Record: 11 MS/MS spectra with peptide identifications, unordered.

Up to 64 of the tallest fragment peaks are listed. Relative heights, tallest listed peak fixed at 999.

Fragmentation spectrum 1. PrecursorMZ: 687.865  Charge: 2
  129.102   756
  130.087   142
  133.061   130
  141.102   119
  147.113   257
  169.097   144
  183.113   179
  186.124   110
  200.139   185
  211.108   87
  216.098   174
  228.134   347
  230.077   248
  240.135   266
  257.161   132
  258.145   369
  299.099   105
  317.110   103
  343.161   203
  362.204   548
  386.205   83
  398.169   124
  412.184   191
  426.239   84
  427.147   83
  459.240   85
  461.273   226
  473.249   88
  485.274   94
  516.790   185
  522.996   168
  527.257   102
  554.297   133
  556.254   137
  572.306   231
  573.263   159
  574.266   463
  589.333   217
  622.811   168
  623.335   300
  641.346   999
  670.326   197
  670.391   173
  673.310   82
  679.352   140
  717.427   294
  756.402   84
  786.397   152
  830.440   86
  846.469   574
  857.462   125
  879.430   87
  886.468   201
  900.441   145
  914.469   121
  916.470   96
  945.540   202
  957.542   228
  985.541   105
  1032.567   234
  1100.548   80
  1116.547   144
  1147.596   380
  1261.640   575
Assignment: INDSVEKQVSQK
Match probability: 0.99
Chemical formula: C57H99N17O22; Organism: Caenorhabditis elegans
Peaks accounted for:
  129.102   756 (y1-H2O)
  130.087   142 (y1-NH3)
  133.061   130 (none)
  141.102   119 (none)
  147.113   257 (y1)
  169.097   144 (none)
  183.113   179 (none)
  186.124   110 (none)
  200.139   185 (a2)
  211.108   87 (b2-NH3)
  216.098   174 (SQ internal)
  228.134   347 (b2)
  230.077   248 (ND internal)
  240.135   266 (none)
  257.161   132 (y2-H2O)
  258.145   369 (y2-NH3)
  299.099   105 (NDS-H2O internal)
  317.110   103 (NDS internal)
  343.161   203 (b3)
  362.204   548 (y3)
  386.205   83 (EKQ internal)
  398.169   124 (none)
  412.184   191 (b4-H2O)
  426.239   84 (none)
  427.147   83 (none)
  459.240   85 (none)
  461.273   226 (y4)
  473.249   88 (none)
  485.274   94 (VEKQ internal)
  516.790   185 (y9++)
  522.996   168 (none)
  527.257   102 (none)
  554.297   133 (none)
  556.254   137 (none)
  572.306   231 (y5-NH3)
  573.263   159 (none)
  574.266   463 (none)
  589.333   217 (y5)
  622.811   168 (y11-NH3++)
  623.335   300 (none)
  641.346   999 (none)
  670.326   197 (none)
  670.391   173 (none)
  673.310   82 (none)
  679.352   140 (parent-NH3++)
  717.427   294 (y6)
  756.402   84 (none)
  786.397   152 (b7)
  830.440   86 (none)
  846.469   574 (y7)
  857.462   125 (none)
  879.430   87 (none)
  886.468   201 (a8)
  900.441   145 (none)
  914.469   121 (b8)
  916.470   96 (none)
  945.540   202 (y8)
  957.542   228 (none)
  985.541   105 (none)
  1032.567   234 (y9)
  1100.548   80 (b10)
  1116.547   144 (none)
  1147.596   380 (y10)
  1261.640   575 (y11)

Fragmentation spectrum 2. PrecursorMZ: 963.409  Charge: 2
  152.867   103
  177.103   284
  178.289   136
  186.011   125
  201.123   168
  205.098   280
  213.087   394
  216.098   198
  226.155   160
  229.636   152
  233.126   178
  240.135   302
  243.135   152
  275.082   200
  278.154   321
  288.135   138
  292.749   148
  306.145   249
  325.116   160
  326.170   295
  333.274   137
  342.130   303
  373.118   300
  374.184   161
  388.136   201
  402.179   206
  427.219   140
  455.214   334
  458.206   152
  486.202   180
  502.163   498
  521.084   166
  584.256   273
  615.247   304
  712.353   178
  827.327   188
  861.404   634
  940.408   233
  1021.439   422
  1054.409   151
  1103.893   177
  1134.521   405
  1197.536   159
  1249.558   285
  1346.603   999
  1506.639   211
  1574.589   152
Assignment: GFTNC[+57.0215]PDIC[+57.0215]PDEIEKM
Match probability: 0.99
Chemical formula: C80H124N20O29S3; Organism: Caenorhabditis elegans
Peaks accounted for:
  152.867   103 (none)
  177.103   284 (a2)
  178.289   136 (none)
  186.011   125 (none)
  201.123   168 (none)
  205.098   280 (b2)
  213.087   394 (none)
  216.098   198 (none)
  226.155   160 (none)
  229.636   152 (none)
  233.126   178 (none)
  240.135   302 (none)
  243.135   152 (none)
  275.082   200 (none)
  278.154   321 (y2)
  288.135   138 (b3-H2O)
  292.749   148 (none)
  306.145   249 (b3)
  325.116   160 (none)
  326.170   295 (PDI internal)
  333.274   137 (none)
  342.130   303 (PDE internal)
  373.118   300 (C[+57.0215]PD internal)
  374.184   161 (none)
  388.136   201 (none)
  402.179   206 (b4-H2O)
  427.219   140 (none)
  455.214   334 (PDEI internal)
  458.206   152 (none)
  486.202   180 (C[+57.0215]PDI internal)
  502.163   498 (C[+57.0215]PDE internal)
  521.084   166 (none)
  584.256   273 (PDEIE internal)
  615.247   304 (none)
  712.353   178 (PDEIEK internal)
  827.327   188 (none)
  861.404   634 (y7)
  940.408   233 (none)
  1021.439   422 (y8)
  1054.409   151 (none)
  1103.893   177 (none)
  1134.521   405 (y9)
  1197.536   159 (none)
  1249.558   285 (y10)
  1346.603   999 (y11)
  1506.639   211 (y12)
  1574.589   152 (none)

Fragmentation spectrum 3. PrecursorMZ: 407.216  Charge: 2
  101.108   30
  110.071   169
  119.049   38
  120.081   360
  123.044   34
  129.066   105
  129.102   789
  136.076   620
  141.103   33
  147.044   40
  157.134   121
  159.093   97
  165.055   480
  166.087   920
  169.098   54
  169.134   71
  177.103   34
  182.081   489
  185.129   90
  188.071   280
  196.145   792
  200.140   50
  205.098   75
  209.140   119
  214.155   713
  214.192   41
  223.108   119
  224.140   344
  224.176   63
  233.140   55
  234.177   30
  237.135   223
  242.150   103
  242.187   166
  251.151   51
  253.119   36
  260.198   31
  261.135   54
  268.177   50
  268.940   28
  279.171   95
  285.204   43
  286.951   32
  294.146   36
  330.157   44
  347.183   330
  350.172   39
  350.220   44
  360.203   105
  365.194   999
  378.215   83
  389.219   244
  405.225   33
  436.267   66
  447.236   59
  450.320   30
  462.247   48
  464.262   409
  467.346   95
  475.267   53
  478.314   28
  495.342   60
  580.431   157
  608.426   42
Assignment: NLHVPAY
Match probability: 0.95
Chemical formula: C38H56N10O10; Organism: Caenorhabditis elegans
Peaks accounted for:
  101.108   30 (none)
  110.071   169 (imm(H))
  119.049   38 (none)
  120.081   360 (none)
  123.044   34 (none)
  129.066   105 (none)
  129.102   789 (none)
  136.076   620 (imm(Y))
  141.103   33 (none)
  147.044   40 (none)
  157.134   121 (none)
  159.093   97 (none)
  165.055   480 (none)
  166.087   920 (none)
  169.098   54 (none)
  169.134   71 (none)
  177.103   34 (none)
  182.081   489 (y1)
  185.129   90 (none)
  188.071   280 (none)
  196.145   792 (none)
  200.140   50 (a2)
  205.098   75 (none)
  209.140   119 (none)
  214.155   713 (none)
  214.192   41 (none)
  223.108   119 (none)
  224.140   344 (none)
  224.176   63 (none)
  233.140   55 (none)
  234.177   30 (none)
  237.135   223 (none)
  242.150   103 (none)
  242.187   166 (none)
  251.151   51 (none)
  253.119   36 (y2)
  260.198   31 (none)
  261.135   54 (none)
  268.177   50 (none)
  268.940   28 (none)
  279.171   95 (none)
  285.204   43 (none)
  286.951   32 (none)
  294.146   36 (none)
  330.157   44 (none)
  347.183   330 (b3-H2O)
  350.172   39 (y3)
  350.220   44 (LHV internal)
  360.203   105 (none)
  365.194   999 (b3)
  378.215   83 (none)
  389.219   244 (none)
  405.225   33 (HVPA internal)
  436.267   66 (a4)
  447.236   59 (b4-NH3)
  450.320   30 (none)
  462.247   48 (none)
  464.262   409 (b4)
  467.346   95 (none)
  475.267   53 (none)
  478.314   28 (none)
  495.342   60 (none)
  580.431   157 (none)
  608.426   42 (none)

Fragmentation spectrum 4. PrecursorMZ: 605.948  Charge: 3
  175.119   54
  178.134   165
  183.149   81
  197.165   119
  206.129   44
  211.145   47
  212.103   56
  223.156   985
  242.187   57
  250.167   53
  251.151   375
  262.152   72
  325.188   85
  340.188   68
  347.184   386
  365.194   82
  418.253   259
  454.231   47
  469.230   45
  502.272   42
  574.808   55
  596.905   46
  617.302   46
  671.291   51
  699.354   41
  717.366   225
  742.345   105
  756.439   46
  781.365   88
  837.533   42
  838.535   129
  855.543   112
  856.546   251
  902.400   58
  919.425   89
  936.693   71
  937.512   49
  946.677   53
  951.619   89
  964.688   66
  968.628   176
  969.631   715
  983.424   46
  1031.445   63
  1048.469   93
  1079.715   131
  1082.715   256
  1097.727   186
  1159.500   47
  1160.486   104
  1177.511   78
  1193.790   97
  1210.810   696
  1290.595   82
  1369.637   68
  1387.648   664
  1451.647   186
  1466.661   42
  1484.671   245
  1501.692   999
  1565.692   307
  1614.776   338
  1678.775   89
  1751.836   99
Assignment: HINPLEESDM[+15.9949]TDRSR
Match probability: 0.99
Chemical formula: C72H118N24O29S; Organism: Caenorhabditis elegans
Peaks accounted for:
  175.119   54 (y1)
  178.134   165 (none)
  183.149   81 (none)
  197.165   119 (none)
  206.129   44 (none)
  211.145   47 (none)
  212.103   56 (none)
  223.156   985 (a2)
  242.187   57 (none)
  250.167   53 (none)
  251.151   375 (b2)
  262.152   72 (y2)
  325.188   85 (INP internal)
  340.188   68 (PLE internal)
  347.184   386 (b3-H2O)
  365.194   82 (b3)
  418.253   259 (y3)
  454.231   47 (NPLE internal)
  469.230   45 (PLEE internal)
  502.272   42 (none)
  574.808   55 (none)
  596.905   46 (none)
  617.302   46 (y5-NH3)
  671.291   51 (PLEESD internal)
  699.354   41 (none)
  717.366   225 (y6-CH4SO)
  742.345   105 (none)
  756.439   46 (none)
  781.365   88 (y6)
  837.533   42 (none)
  838.535   129 (none)
  855.543   112 (none)
  856.546   251 (none)
  902.400   58 (none)
  919.425   89 (y8-CH4SO)
  936.693   71 (none)
  937.512   49 (none)
  946.677   53 (none)
  951.619   89 (none)
  964.688   66 (none)
  968.628   176 (none)
  969.631   715 (none)
  983.424   46 (y8)
  1031.445   63 (none)
  1048.469   93 (y9-CH4SO)
  1079.715   131 (none)
  1082.715   256 (none)
  1097.727   186 (none)
  1159.500   47 (none)
  1160.486   104 (none)
  1177.511   78 (y10-CH4SO)
  1193.790   97 (none)
  1210.810   696 (none)
  1290.595   82 (y11-CH4SO)
  1369.637   68 (none)
  1387.648   664 (y12-CH4SO)
  1451.647   186 (y12)
  1466.661   42 (none)
  1484.671   245 (none)
  1501.692   999 (y13-CH4SO)
  1565.692   307 (y13)
  1614.776   338 (y14-CH4SO)
  1678.775   89 (y14)
  1751.836   99 (none)

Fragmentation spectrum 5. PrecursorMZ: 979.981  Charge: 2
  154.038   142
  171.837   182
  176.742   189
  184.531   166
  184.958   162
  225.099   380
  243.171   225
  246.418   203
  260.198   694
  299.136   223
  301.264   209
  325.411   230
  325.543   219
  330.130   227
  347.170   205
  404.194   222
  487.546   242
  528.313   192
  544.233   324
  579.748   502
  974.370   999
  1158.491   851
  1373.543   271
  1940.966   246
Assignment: HSM[+15.9949]NPFDEIALEEAVKL
Match probability: 0.90
Chemical formula: C86H135N21O29S; Organism: Caenorhabditis elegans
Peaks accounted for:
  154.038   142 (none)
  171.837   182 (none)
  176.742   189 (none)
  184.531   166 (none)
  184.958   162 (none)
  225.099   380 (b2)
  243.171   225 (y2-NH3)
  246.418   203 (none)
  260.198   694 (y2)
  299.136   223 (none)
  301.264   209 (none)
  325.411   230 (none)
  325.543   219 (none)
  330.130   227 (EEA internal)
  347.170   205 (none)
  404.194   222 (none)
  487.546   242 (none)
  528.313   192 (none)
  544.233   324 (b9++)
  579.748   502 (b10++)
  974.370   999 (b8)
  1158.491   851 (b10)
  1373.543   271 (none)
  1940.966   246 (none)

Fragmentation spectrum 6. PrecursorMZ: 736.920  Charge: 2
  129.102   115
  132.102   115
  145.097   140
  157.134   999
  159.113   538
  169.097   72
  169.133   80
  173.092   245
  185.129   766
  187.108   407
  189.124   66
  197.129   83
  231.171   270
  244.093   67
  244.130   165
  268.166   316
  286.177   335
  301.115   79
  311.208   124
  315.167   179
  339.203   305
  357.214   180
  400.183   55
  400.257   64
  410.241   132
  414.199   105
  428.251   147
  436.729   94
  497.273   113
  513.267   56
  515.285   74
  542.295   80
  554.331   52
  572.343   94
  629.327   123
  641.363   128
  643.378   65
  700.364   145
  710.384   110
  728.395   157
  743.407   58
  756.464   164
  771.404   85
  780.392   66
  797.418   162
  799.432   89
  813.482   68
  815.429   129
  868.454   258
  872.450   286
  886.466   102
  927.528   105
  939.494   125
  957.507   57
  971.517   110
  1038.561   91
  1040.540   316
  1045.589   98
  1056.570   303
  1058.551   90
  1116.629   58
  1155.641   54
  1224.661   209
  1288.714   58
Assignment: AITAASKLGNEVSVL
Match probability: 0.99
Chemical formula: C64H113N17O22; Organism: Caenorhabditis elegans
Peaks accounted for:
  129.102   115 (none)
  132.102   115 (y1)
  145.097   140 (TA-CO internal)
  157.134   999 (a2)
  159.113   538 (VS-CO internal)
  169.097   72 (VS-H2O internal)
  169.133   80 (none)
  173.092   245 (TA internal)
  185.129   766 (b2)
  187.108   407 (VS internal)
  189.124   66 (none)
  197.129   83 (none)
  231.171   270 (y2)
  244.093   67 (NE internal)
  244.130   165 (TAA internal)
  268.166   316 (b3-H2O)
  286.177   335 (b3)
  301.115   79 (GNE internal)
  311.208   124 (none)
  315.167   179 (none)
  339.203   305 (b4-H2O)
  357.214   180 (b4)
  400.183   55 (GNEV internal)
  400.257   64 (a5)
  410.241   132 (b5-H2O)
  414.199   105 (LGNE internal)
  428.251   147 (b5)
  436.729   94 (none)
  497.273   113 (b6-H2O)
  513.267   56 (none)
  515.285   74 (b6)
  542.295   80 (none)
  554.331   52 (none)
  572.343   94 (none)
  629.327   123 (none)
  641.363   128 (none)
  643.378   65 (b7)
  700.364   145 (none)
  710.384   110 (none)
  728.395   157 (none)
  743.407   58 (none)
  756.464   164 (b8)
  771.404   85 (none)
  780.392   66 (none)
  797.418   162 (none)
  799.432   89 (none)
  813.482   68 (b9)
  815.429   129 (none)
  868.454   258 (none)
  872.450   286 (none)
  886.466   102 (none)
  927.528   105 (b10)
  939.494   125 (none)
  957.507   57 (none)
  971.517   110 (none)
  1038.561   91 (b11-H2O)
  1040.540   316 (none)
  1045.589   98 (y10)
  1056.570   303 (b11)
  1058.551   90 (none)
  1116.629   58 (y11)
  1155.641   54 (b12)
  1224.661   209 (b13-H2O)
  1288.714   58 (y13)

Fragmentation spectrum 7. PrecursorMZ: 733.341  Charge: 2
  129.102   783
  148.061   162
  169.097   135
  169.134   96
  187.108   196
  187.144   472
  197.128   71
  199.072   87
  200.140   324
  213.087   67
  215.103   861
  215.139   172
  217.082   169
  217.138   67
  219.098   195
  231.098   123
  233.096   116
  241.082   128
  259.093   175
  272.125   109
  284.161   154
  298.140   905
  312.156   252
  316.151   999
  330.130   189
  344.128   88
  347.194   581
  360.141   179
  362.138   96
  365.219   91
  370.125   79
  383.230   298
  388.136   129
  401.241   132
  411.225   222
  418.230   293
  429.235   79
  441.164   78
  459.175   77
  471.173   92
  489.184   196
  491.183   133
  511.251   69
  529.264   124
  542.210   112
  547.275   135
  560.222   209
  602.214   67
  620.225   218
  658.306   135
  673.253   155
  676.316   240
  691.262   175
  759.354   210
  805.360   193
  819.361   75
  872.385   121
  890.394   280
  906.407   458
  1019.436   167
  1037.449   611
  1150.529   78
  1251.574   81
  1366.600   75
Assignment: VDTIMTEEEAKAE
Match probability: 0.99
Chemical formula: C60H100N14O26S; Organism: Caenorhabditis elegans
Peaks accounted for:
  129.102   783 (none)
  148.061   162 (y1)
  169.097   135 (none)
  169.134   96 (none)
  187.108   196 (a2)
  187.144   472 (TI-CO internal)
  197.128   71 (TI-H2O internal)
  199.072   87 (DT-H2O internal)
  200.140   324 (AK internal)
  213.087   67 (TE-H2O internal)
  215.103   861 (b2)
  215.139   172 (TI internal)
  217.082   169 (DT internal)
  217.138   67 (none)
  219.098   195 (y2)
  231.098   123 (TE internal)
  233.096   116 (MT internal)
  241.082   128 (EE-H2O internal)
  259.093   175 (EE internal)
  272.125   109 (none)
  284.161   154 (none)
  298.140   905 (b3-H2O)
  312.156   252 (none)
  316.151   999 (b3)
  330.130   189 (EEA internal)
  344.128   88 (MTE-H2O internal)
  347.194   581 (y3)
  360.141   179 (TEE internal)
  362.138   96 (MTE internal)
  365.219   91 (none)
  370.125   79 (EEE-H2O internal)
  383.230   298 (none)
  388.136   129 (EEE internal)
  401.241   132 (a4)
  411.225   222 (b4-H2O)
  418.230   293 (y4)
  429.235   79 (b4)
  441.164   78 (none)
  459.175   77 (EEEA internal)
  471.173   92 (none)
  489.184   196 (TEEE internal)
  491.183   133 (MTEE internal)
  511.251   69 (none)
  529.264   124 (y5-H2O)
  542.210   112 (none)
  547.275   135 (y5)
  560.222   209 (none)
  602.214   67 (none)
  620.225   218 (none)
  658.306   135 (y6-H2O)
  673.253   155 (none)
  676.316   240 (y6)
  691.262   175 (none)
  759.354   210 (none)
  805.360   193 (y7)
  819.361   75 (none)
  872.385   121 (none)
  890.394   280 (none)
  906.407   458 (y8)
  1019.436   167 (y9-H2O)
  1037.449   611 (y9)
  1150.529   78 (y10)
  1251.574   81 (y11)
  1366.600   75 (y12)

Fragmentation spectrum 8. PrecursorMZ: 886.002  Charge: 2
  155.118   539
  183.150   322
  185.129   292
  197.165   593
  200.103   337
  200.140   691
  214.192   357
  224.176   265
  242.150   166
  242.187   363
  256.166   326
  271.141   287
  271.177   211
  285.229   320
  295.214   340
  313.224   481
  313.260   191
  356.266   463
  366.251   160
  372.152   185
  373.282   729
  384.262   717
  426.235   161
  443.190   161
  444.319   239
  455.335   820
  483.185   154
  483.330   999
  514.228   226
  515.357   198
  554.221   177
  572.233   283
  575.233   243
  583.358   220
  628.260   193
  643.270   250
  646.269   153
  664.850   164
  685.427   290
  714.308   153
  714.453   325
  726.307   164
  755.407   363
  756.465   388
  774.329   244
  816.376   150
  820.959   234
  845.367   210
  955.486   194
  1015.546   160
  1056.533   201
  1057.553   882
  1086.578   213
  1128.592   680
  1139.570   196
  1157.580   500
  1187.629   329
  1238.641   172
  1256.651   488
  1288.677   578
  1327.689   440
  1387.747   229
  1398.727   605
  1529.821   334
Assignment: KIAAVTTAEGDAQAAKLL
Match probability: 0.99
Chemical formula: C77H135N21O26; Organism: Caenorhabditis elegans
Peaks accounted for:
  155.118   539 (none)
  183.150   322 (none)
  185.129   292 (IA internal)
  197.165   593 (none)
  200.103   337 (AQ internal)
  200.140   691 (AK internal)
  214.192   357 (a2)
  224.176   265 (b2-H2O)
  242.150   166 (AAV internal)
  242.187   363 (b2)
  256.166   326 (IAA internal)
  271.141   287 (AQA internal)
  271.177   211 (AAK internal)
  285.229   320 (a3)
  295.214   340 (b3-H2O)
  313.224   481 (b3)
  313.260   191 (none)
  356.266   463 (a4)
  366.251   160 (b4-H2O)
  372.152   185 (GDAQ internal)
  373.282   729 (y3)
  384.262   717 (b4)
  426.235   161 (none)
  443.190   161 (none)
  444.319   239 (y4)
  455.335   820 (a5)
  483.185   154 (none)
  483.330   999 (b5)
  514.228   226 (none)
  515.357   198 (y5)
  554.221   177 (none)
  572.233   283 (none)
  575.233   243 (none)
  583.358   220 (none)
  628.260   193 (none)
  643.270   250 (none)
  646.269   153 (none)
  664.850   164 (none)
  685.427   290 (b7)
  714.308   153 (none)
  714.453   325 (y7)
  726.307   164 (none)
  755.407   363 (b16-NH3++)
  756.465   388 (b8)
  774.329   244 (none)
  816.376   150 (none)
  820.959   234 (none)
  845.367   210 (none)
  955.486   194 (none)
  1015.546   160 (y10)
  1056.533   201 (none)
  1057.553   882 (b11)
  1086.578   213 (y11)
  1128.592   680 (b12)
  1139.570   196 (none)
  1157.580   500 (none)
  1187.629   329 (y12)
  1238.641   172 (b13-H2O)
  1256.651   488 (b13)
  1288.677   578 (y13)
  1327.689   440 (b14)
  1387.747   229 (y14)
  1398.727   605 (b15)
  1529.821   334 (y16)

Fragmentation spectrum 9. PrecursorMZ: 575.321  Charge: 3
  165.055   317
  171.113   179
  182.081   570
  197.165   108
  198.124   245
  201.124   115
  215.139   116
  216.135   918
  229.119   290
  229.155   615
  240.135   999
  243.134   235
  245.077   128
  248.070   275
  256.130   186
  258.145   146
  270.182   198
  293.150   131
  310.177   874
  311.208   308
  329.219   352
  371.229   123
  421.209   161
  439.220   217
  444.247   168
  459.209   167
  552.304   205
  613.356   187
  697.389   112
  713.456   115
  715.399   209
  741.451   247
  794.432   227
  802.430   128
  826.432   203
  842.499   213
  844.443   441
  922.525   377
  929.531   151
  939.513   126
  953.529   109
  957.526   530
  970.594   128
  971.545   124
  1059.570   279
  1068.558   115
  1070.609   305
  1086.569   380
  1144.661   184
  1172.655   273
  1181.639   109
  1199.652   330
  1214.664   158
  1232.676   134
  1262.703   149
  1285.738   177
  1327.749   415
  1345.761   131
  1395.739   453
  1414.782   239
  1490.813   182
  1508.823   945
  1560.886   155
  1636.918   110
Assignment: SKLDETKKEILEKY
Match probability: 0.99
Chemical formula: C77H130N18O26; Organism: Caenorhabditis elegans
Peaks accounted for:
  165.055   317 (none)
  171.113   179 (none)
  182.081   570 (y1)
  197.165   108 (none)
  198.124   245 (b2-H2O)
  201.124   115 (LD-CO internal)
  215.139   116 (EI-CO internal)
  216.135   918 (b2)
  229.119   290 (LD internal)
  229.155   615 (none)
  240.135   999 (KE-H2O internal)
  243.134   235 (EI internal)
  245.077   128 (DE internal)
  248.070   275 (none)
  256.130   186 (none)
  258.145   146 (KE internal)
  270.182   198 (none)
  293.150   131 (y2-NH3)
  310.177   874 (y2)
  311.208   308 (b3-H2O)
  329.219   352 (b3)
  371.229   123 (KEI internal)
  421.209   161 (y3-H2O)
  439.220   217 (y3)
  444.247   168 (b4)
  459.209   167 (LDET internal)
  552.304   205 (y4)
  613.356   187 (none)
  697.389   112 (none)
  713.456   115 (none)
  715.399   209 (none)
  741.451   247 (none)
  794.432   227 (y6)
  802.430   128 (b7)
  826.432   203 (none)
  842.499   213 (none)
  844.443   441 (none)
  922.525   377 (y7)
  929.531   151 (none)
  939.513   126 (none)
  953.529   109 (none)
  957.526   530 (none)
  970.594   128 (none)
  971.545   124 (none)
  1059.570   279 (b9)
  1068.558   115 (none)
  1070.609   305 (none)
  1086.569   380 (none)
  1144.661   184 (a10)
  1172.655   273 (b10)
  1181.639   109 (none)
  1199.652   330 (none)
  1214.664   158 (none)
  1232.676   134 (none)
  1262.703   149 (y10-H2O)
  1285.738   177 (b11)
  1327.749   415 (none)
  1345.761   131 (none)
  1395.739   453 (y11)
  1414.782   239 (b12)
  1490.813   182 (y12-H2O)
  1508.823   945 (y12)
  1560.886   155 (none)
  1636.918   110 (y13)

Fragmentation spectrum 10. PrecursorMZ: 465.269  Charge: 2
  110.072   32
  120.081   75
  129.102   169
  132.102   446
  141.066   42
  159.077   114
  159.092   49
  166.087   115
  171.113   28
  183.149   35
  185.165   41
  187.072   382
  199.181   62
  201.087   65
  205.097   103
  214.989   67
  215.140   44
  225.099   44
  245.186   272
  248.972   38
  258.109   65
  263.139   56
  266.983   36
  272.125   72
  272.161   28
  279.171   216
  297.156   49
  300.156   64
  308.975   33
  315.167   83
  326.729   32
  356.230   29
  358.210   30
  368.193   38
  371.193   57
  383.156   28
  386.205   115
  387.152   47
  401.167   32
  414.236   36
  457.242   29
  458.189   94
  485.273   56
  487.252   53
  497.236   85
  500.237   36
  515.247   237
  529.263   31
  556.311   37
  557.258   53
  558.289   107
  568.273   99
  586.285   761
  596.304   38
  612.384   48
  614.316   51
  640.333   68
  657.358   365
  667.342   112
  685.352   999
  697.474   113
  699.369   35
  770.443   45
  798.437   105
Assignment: KGEAEAVIL
Match probability: 0.99
Chemical formula: C41H72N10O14; Organism: Caenorhabditis elegans
Peaks accounted for:
  110.072   32 (none)
  120.081   75 (none)
  129.102   169 (none)
  132.102   446 (y1)
  141.066   42 (none)
  159.077   114 (GE-CO internal)
  159.092   49 (none)
  166.087   115 (none)
  171.113   28 (AV internal)
  183.149   35 (none)
  185.165   41 (none)
  187.072   382 (GE internal)
  199.181   62 (none)
  201.087   65 (EA internal)
  205.097   103 (none)
  214.989   67 (none)
  215.140   44 (none)
  225.099   44 (none)
  245.186   272 (y2)
  248.972   38 (none)
  258.109   65 (GEA internal)
  263.139   56 (none)
  266.983   36 (none)
  272.125   72 (AEA internal)
  272.161   28 (none)
  279.171   216 (none)
  297.156   49 (b3-H2O)
  300.156   64 (EAV internal)
  308.975   33 (none)
  315.167   83 (b3)
  326.729   32 (none)
  356.230   29 (none)
  358.210   30 (a4)
  368.193   38 (b4-H2O)
  371.193   57 (AEAV internal)
  383.156   28 (none)
  386.205   115 (b4)
  387.152   47 (GEAE internal)
  401.167   32 (EAEA internal)
  414.236   36 (none)
  457.242   29 (none)
  458.189   94 (none)
  485.273   56 (none)
  487.252   53 (a5)
  497.236   85 (b5-H2O)
  500.237   36 (none)
  515.247   237 (b5)
  529.263   31 (none)
  556.311   37 (none)
  557.258   53 (none)
  558.289   107 (a6)
  568.273   99 (b6-H2O)
  586.285   761 (b6)
  596.304   38 (none)
  612.384   48 (none)
  614.316   51 (none)
  640.333   68 (none)
  657.358   365 (a7)
  667.342   112 (b7-H2O)
  685.352   999 (b7)
  697.474   113 (none)
  699.369   35 (none)
  770.443   45 (a8)
  798.437   105 (b8)

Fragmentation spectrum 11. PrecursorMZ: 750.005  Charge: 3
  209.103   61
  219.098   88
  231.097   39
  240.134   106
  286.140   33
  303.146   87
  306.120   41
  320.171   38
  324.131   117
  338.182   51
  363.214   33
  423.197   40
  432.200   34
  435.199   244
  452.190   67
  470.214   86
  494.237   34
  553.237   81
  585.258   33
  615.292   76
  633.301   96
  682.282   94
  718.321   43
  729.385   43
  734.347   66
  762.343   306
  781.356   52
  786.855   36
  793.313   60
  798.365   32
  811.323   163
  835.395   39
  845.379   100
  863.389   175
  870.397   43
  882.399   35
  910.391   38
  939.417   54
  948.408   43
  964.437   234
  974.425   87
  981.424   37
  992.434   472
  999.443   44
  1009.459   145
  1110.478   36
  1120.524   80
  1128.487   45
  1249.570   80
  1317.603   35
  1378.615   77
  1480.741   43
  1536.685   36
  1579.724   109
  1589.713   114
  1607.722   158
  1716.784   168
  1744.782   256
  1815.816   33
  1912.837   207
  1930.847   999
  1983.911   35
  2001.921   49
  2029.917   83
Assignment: YRDPTETEKEETGAHADVAE
Match probability: 0.98
Chemical formula: C93H142N26O39; Organism: Caenorhabditis elegans
Peaks accounted for:
  209.103   61 (AH internal)
  219.098   88 (y2)
  231.097   39 (TE internal)
  240.134   106 (none)
  286.140   33 (ADV internal)
  303.146   87 (b2-NH3)
  306.120   41 (none)
  320.171   38 (b2)
  324.131   117 (HAD internal)
  338.182   51 (none)
  363.214   33 (none)
  423.197   40 (b7-H2O++)
  432.200   34 (b7++)
  435.199   244 (b3)
  452.190   67 (none)
  470.214   86 (none)
  494.237   34 (none)
  553.237   81 (none)
  585.258   33 (none)
  615.292   76 (b5-H2O)
  633.301   96 (b5)
  682.282   94 (none)
  718.321   43 (none)
  729.385   43 (none)
  734.347   66 (a6)
  762.343   306 (b6)
  781.356   52 (none)
  786.855   36 (none)
  793.313   60 (none)
  798.365   32 (none)
  811.323   163 (none)
  835.395   39 (a7)
  845.379   100 (b7-H2O)
  863.389   175 (b7)
  870.397   43 (y9)
  882.399   35 (none)
  910.391   38 (none)
  939.417   54 (none)
  948.408   43 (none)
  964.437   234 (a8)
  974.425   87 (b8-H2O)
  981.424   37 (y10-H2O)
  992.434   472 (b8)
  999.443   44 (y10)
  1009.459   145 (none)
  1110.478   36 (y11-H2O)
  1120.524   80 (b9)
  1128.487   45 (y11)
  1249.570   80 (b10)
  1317.603   35 (none)
  1378.615   77 (b11)
  1480.741   43 (none)
  1536.685   36 (b13)
  1579.724   109 (a14)
  1589.713   114 (b14-H2O)
  1607.722   158 (b14)
  1716.784   168 (a15)
  1744.782   256 (b15)
  1815.816   33 (b16)
  1912.837   207 (b17-H2O)
  1930.847   999 (b17)
  1983.911   35 (none)
  2001.921   49 (a18)
  2029.917   83 (b18)

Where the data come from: Species of origin: Caenorhabditis elegans. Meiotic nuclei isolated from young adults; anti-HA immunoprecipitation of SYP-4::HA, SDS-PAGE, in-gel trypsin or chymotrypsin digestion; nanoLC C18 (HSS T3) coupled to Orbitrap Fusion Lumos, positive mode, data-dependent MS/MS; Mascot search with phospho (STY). Proteins were digested with chymotrypsin.